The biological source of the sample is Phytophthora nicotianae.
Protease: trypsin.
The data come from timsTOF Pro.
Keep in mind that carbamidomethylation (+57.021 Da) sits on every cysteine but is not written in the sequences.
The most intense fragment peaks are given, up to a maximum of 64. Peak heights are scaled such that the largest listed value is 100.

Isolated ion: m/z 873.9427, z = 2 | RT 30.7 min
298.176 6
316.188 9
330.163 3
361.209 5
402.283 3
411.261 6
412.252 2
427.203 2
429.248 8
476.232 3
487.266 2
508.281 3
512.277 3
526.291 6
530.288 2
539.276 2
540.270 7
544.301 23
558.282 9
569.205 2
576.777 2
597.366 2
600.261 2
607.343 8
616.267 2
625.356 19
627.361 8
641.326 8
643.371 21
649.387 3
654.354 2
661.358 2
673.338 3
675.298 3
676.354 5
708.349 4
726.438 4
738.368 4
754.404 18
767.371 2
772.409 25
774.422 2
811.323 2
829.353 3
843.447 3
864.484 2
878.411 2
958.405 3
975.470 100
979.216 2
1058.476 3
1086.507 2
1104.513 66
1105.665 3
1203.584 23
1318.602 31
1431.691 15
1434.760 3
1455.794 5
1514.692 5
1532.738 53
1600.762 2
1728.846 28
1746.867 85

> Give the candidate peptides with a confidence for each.
1. TITLDVEPSDSIDN[+0.9840]VK - highly likely, 95%

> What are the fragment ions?
298.176: b3-H2O
316.188: b3
361.209: y3
411.261: b4-H2O
476.232: y4
526.291: b5-H2O
544.301: b5
625.356: b6-H2O
643.371: b6
676.354: y6
754.404: b7-H2O
772.409: b7
878.411: y8
975.470: y9
1086.507: y10-H2O
1104.513: y10
1203.584: y11
1318.602: y12
1431.691: y13
1532.738: y14
1600.762: b15
1746.867: parent